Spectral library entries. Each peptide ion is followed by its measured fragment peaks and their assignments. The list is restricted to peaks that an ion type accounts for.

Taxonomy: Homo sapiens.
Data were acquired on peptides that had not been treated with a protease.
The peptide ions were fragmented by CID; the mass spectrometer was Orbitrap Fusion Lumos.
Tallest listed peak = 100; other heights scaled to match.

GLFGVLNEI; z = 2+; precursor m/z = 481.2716
318.182 17 b3
357.178 15 y3-H2O
375.184 24 y3
488.273 100 y4
587.357 59 b6
644.362 17 y6
830.450 24 b8
ID confidence: confident